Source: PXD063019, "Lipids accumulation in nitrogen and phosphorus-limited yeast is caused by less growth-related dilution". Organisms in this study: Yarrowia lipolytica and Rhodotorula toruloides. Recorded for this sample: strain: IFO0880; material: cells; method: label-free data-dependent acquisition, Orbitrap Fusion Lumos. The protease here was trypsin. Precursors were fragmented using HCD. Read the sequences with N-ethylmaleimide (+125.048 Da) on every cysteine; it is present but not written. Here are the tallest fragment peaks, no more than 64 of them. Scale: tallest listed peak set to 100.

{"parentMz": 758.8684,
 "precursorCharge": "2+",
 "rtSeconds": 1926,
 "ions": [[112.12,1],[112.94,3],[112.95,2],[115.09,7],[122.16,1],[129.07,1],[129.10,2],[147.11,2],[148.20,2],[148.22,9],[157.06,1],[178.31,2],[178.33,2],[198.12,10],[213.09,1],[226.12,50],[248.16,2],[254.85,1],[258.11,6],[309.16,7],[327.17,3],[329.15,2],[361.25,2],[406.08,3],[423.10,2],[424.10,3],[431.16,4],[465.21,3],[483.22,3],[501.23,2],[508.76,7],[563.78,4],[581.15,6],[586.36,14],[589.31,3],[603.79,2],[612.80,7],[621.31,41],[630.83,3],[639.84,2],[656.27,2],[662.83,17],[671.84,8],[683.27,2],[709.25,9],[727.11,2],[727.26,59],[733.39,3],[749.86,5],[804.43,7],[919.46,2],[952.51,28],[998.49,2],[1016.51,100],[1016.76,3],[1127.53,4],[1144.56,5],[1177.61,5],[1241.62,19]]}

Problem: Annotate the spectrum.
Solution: y_1+ +K (147.11), y_2+ +T (248.16), y_3+ +L (361.25), y_5+ +PQ (586.36), y_6+ +M[+15.9949] (733.39), y_7+ +A (804.43), y_8+ +D (919.46), y_9+ +P (1016.51), y_9++ (508.76), y_10+ +Q (1144.56), y_11+ +P (1241.62), y_11++ (621.31), y_12++ +T (671.84), b_5+ (501.23), y_1-H2O+ (129.10), y_9-CH4SO+ (952.51), y_9-H2O+ (998.49), y_10-NH3+ (1127.53), y_10-H2O++ (563.78), y_11-NH3++ (612.80), y_12-CH4SO++ (639.84), y_12-H2O++ (662.83), b_2-H2O+ (157.06), b_3-H2O+ (258.11), b_5-H2O+ (483.22), parent-H2O++ (749.86), int. PQ-CO (198.12), int. PD (213.09), int. PQ (226.12), int. TPQ-H2O (309.16), int. TPQ (327.17), int. PDAM[+15.9949] (431.16), int. PQPDAM[+15.9949] (656.27)

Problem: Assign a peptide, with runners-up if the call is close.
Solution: SSTPQPDAM[+15.9949]PQLTK
Probability correct: 99%
Alternative assignments: n/a

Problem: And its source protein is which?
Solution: FGENESH: predicted gene_10.163 protein (FGENESH: predicted gene_10.163, A0A0K3CLZ5, Rhodotorula toruloides), residues 32 to 45; the same sequence is also encoded elsewhere (other genes: 1).

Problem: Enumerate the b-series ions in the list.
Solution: b5.

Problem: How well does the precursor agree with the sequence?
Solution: Calc. m/z 758.8692, error -1.1 ppm.

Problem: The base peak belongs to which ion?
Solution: m/z 1016.51 represents y_9+, namely the last 9 residues (PDAMPQLTK), charge 1+.